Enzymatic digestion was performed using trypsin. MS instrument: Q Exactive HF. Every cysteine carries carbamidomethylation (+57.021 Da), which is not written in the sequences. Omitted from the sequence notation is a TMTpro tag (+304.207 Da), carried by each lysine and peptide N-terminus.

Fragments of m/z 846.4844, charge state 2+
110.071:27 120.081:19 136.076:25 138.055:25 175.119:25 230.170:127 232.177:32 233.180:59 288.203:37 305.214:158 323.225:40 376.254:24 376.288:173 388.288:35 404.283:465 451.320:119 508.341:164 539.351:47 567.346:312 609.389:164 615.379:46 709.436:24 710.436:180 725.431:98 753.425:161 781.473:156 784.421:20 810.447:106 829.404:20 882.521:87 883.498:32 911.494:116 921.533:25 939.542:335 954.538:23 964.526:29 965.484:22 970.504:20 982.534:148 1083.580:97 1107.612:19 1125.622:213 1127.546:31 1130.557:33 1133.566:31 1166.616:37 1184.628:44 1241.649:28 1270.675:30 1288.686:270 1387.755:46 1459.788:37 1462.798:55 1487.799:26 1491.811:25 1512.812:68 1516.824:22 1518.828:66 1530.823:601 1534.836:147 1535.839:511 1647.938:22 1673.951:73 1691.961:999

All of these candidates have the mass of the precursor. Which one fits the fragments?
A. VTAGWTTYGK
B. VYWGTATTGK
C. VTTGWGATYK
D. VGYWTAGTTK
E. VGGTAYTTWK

Answer B: VYWGTATTGK.

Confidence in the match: very strong
Annotation: 451.32 y1; 508.34 y2; 609.39 y3; 710.44 y4; 781.47 y5; 882.52 y6; 939.54 y7; 1125.62 y8; 1288.69 y9; 404.28 b1; 567.35 b2; 753.43 b3; 810.45 b4; 911.49 b5; 982.53 b6; 1083.58 b7; 1184.63 b8; 1241.65 b9; 921.53 y7-H2O; 1107.61 y8-H2O; 1270.68 y9-H2O; 964.53 b6-H2O; 1166.62 b8-H2O; 376.29 a1; 539.35 a2; 725.43 a3; 883.50 a5; 954.54 a6; 1691.96 prec; 136.08 Imm-Y; 305.21 tag ion